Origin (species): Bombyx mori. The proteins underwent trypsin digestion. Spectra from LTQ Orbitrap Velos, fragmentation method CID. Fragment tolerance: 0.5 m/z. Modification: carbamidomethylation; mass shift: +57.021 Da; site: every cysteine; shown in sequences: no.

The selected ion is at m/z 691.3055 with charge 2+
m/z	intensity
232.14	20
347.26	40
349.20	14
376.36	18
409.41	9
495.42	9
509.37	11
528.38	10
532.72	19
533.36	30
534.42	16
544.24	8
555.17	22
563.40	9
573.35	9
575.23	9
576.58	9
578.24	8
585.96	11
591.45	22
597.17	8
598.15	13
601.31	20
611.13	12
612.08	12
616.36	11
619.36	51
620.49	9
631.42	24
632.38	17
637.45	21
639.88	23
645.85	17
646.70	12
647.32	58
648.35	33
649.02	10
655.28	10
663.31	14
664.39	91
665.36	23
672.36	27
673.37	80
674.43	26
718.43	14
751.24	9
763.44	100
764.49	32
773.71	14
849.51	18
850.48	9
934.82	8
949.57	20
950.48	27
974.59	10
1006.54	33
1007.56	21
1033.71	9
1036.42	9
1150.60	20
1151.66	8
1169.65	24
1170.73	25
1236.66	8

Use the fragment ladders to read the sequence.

Precursor record: m/z 691.3055 | charge 2+ | neutral mass 1380.596 Da.

Starting from water plus a proton (19.018), the y series reads from the C-terminus:
y2 232.14: +213.12 = a gap consistent with G + R, or N + V
y3 347.26: +115.12 = D
y4 533.36: +186.10 = W
y5 664.39: +131.03 = M
y6 763.44: +99.05 = V
y7 949.57: +186.13 = W
y8 1006.54: +56.97 = G
y9 1169.65: +163.11 = Y
Subtracting the last y ion from MH+: 211.95 = a gap consistent with D + P, or L/I + V

The b series goes from the N-terminus, and its starting value is a proton (1.007):
b? 376.36: +375.35 = a gap, not read here
b? 619.36: +243.00 = a gap consistent with D + K/Q, or E + N, or G + W, or R + S
b? 718.43: +99.07 = V
b? 849.51: +131.08 = M
b? 1150.60: +301.09 = a gap consistent with D + W
MH+ minus water minus the last b ion: 212.99 = a gap consistent with G + R, or N + V

That gives [211.95]YGWVMWD[213.12]; these steps do not settle the rest.

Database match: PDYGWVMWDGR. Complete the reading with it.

PD weighs 212.080, for the gap of 211.95.
GR weighs 213.123, for the gap of 213.12.
Calculated mass 1380.592 Da; observed 1380.596 Da.

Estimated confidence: secure, 99%
Fragment annotation: 232.14 = y_2 | 347.26 = y_3 | 376.36 = b_3 | 533.36 = y_4 | 601.31 = b_5-H2O | 619.36 = b_5 | 620.49 = b_5 isotope | 647.32 = y_5-NH3 | 664.39 = y_5 | 665.36 = y_5 isotope | 718.43 = b_6 | 763.44 = y_6 | 764.49 = y_6 isotope | 849.51 = b_7 | 850.48 = b_7 isotope | 949.57 = y_7 | 1006.54 = y_8 | 1007.56 = y_8 isotope | 1150.60 = b_9 | 1169.65 = y_9